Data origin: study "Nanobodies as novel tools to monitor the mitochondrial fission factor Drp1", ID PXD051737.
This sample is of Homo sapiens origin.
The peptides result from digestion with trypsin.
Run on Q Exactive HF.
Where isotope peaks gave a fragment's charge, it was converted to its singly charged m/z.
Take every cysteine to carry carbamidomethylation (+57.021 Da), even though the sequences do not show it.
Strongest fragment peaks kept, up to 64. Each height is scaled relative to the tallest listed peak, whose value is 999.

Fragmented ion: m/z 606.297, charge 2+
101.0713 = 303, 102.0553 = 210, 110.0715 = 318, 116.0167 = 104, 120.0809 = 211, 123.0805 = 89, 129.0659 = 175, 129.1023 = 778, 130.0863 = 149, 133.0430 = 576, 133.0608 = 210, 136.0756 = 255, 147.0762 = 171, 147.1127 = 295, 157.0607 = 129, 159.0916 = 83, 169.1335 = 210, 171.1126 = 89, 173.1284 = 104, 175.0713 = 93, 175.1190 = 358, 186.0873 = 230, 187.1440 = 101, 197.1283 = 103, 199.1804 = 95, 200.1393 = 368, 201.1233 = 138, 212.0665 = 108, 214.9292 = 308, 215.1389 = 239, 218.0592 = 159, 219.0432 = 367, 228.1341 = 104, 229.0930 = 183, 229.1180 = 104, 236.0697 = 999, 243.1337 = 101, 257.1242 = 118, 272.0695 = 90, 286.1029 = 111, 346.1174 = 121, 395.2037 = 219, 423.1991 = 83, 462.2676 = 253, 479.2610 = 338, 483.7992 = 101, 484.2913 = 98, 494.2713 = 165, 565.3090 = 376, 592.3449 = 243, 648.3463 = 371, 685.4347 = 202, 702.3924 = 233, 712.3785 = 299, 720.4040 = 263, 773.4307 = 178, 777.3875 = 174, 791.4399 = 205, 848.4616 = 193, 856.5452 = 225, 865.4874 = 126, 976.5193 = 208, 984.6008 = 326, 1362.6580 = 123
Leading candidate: EIVHIQAGQCG, possible, 50%; or EIVHLQAGQCG, possible, 50%
Measured neutral mass: 1210.579 Da
Matched peaks (best match):
101.0713 → imm. Q
102.0553 → a1
110.0715 → imm. H
133.0430 → imm. C(cam)
215.1389 → a2
218.0592 → y2-H2O
236.0697 → y2
243.1337 → b2
257.1242 → QAG internal
346.1174 → y3-H2O
479.2610 → b4
592.3449 → b5
702.3924 → b6-H2O
720.4040 → b6
773.4307 → b7-H2O
791.4399 → b7
848.4616 → b8
976.5193 → b9